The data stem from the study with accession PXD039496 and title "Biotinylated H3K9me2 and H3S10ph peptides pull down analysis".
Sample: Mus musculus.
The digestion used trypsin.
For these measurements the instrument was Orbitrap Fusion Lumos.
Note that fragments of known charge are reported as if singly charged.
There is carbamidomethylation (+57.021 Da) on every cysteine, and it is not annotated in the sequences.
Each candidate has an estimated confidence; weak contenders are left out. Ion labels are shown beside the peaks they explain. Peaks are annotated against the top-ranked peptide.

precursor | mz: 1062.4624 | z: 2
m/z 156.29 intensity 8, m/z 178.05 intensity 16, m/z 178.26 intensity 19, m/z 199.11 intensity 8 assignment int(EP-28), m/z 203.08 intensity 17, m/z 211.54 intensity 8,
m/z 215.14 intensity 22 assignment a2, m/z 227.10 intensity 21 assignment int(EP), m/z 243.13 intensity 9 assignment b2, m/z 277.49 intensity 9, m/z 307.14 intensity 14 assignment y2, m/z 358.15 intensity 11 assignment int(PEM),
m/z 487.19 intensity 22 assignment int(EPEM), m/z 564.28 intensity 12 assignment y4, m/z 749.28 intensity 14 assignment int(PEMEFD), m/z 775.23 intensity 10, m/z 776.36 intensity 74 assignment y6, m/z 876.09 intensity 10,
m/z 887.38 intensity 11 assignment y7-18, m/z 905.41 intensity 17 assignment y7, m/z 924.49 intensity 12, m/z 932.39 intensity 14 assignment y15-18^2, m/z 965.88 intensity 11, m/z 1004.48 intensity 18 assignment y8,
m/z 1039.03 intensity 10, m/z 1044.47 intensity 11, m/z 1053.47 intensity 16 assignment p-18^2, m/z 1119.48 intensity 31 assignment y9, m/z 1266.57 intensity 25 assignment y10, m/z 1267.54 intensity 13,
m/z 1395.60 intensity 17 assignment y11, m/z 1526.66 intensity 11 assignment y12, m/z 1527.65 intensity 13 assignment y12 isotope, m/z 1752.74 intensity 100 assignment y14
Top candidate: ELEPEMEFDVEPDKECK (99%)
PTMs: only the fixed ones
Explained intensity: 76%
Protein: Pinin (Pnn, O35691)
Species: Mus musculus